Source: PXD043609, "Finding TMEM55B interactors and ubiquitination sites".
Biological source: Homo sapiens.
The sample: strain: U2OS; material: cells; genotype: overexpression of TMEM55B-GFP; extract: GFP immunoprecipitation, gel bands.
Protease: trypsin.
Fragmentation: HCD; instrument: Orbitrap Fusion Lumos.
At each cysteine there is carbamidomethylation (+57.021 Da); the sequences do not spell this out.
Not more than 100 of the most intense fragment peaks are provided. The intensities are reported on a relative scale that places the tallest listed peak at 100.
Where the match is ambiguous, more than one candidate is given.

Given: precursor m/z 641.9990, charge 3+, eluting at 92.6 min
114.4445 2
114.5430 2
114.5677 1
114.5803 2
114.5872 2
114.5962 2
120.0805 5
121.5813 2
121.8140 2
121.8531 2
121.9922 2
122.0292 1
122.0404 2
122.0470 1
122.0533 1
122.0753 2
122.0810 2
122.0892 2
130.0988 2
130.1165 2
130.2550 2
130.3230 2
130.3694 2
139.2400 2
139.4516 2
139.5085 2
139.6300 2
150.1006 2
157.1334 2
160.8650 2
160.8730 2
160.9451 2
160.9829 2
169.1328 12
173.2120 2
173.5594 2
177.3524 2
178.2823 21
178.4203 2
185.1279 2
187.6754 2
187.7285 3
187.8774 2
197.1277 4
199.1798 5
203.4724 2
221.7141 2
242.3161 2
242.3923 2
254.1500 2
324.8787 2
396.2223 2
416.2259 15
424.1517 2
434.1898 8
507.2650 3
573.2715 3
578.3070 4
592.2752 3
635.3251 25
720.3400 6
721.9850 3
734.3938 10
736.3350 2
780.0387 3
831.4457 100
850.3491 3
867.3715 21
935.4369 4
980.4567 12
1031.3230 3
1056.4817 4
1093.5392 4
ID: LAMQEFM[+15.9949]ILPVGAANFR [probable]
PTMs: oxidation on M7
Molecular formula: C87H138N22O23S2
Theoretical neutral mass: 1922.9747 Da
Precursor mass error: +0.3 ppm
Bond coverage: 10 of 16
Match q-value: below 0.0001
Residues whose order the peaks leave open: L1-A2, M3-E5, A14-R17
Peak annotations: F immonium = 120.0805, a2 = 157.1334, internal-PV-CO = 169.1328, b2 = 185.1279, internal-PV = 197.1277, internal-PVG = 254.1500, internal-PVGAA = 396.2223, y8++ = 416.2259, internal-EFM[+15.9949] = 424.1517, y4 = 507.2650, b5 = 573.2715, y5 = 578.3070, y6 = 635.3251, b6 = 720.3400, y7 = 734.3938, y8 = 831.4457, b7-NH3 = 850.3491, b7 = 867.3715, b8 = 980.4567, b9 = 1093.5392